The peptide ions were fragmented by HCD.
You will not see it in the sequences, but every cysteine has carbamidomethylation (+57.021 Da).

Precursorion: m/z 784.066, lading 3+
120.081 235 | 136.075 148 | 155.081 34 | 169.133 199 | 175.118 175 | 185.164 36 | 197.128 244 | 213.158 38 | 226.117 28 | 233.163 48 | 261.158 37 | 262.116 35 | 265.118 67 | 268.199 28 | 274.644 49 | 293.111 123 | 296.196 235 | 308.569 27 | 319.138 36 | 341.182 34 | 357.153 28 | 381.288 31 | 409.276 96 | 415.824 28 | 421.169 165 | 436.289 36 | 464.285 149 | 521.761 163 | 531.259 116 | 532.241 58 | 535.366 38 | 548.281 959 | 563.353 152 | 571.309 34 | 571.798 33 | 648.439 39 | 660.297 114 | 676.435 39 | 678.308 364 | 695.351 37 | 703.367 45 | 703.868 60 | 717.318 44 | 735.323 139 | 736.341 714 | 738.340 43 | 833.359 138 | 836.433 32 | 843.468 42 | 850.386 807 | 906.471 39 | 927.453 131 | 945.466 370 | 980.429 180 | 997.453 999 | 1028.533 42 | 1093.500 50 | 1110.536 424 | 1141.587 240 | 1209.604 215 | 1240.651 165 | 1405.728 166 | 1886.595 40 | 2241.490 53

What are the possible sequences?
1) YEQTGVGPLPVVLFNGMPFER	0.99

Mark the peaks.
120.081 (immonium F), 136.075 (immonium Y), 155.081 (internal-GP), 169.133 (internal-PV-28), 175.118 (y1), 185.164 (internal-VL-28), 197.128 (internal-PV), 213.158 (internal-VL), 226.117 (y3(2+)), 233.163 (internal-LF-28), 261.158 (internal-LF), 262.116 (internal-FN), 265.118 (a2), 274.644 (y4(2+)), 293.111 (b2), 296.196 (internal-PVV), 319.138 (internal-FNG), 409.276 (internal-LPVV), 421.169 (b3), 531.259 (y4-17), 548.281 (y4), 660.297 (b6-18), 678.308 (b6), 703.367 (y12(2+)), 703.868 (y12(2+) iso1), 717.318 (b7-18), 735.323 (b7), 736.341 (y6), 833.359 (y7-17), 850.386 (y7), 906.471 (y17-17(2+)), 927.453 (b9-18), 945.466 (b9), 980.429 (y8-17), 997.453 (y8), 1093.500 (y9-17), 1110.536 (y9), 1141.587 (b11), 1209.604 (y10), 1240.651 (b12), 1405.728 (y12)

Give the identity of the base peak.
m/z 997.453 represents y8, namely the last 8 residues (FNGMPFER), charge 1+.

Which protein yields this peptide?
UDP-glucose:glycoprotein glucosyltransferase 1 (UGGT1, Q9NYU2), residues 623 to 643.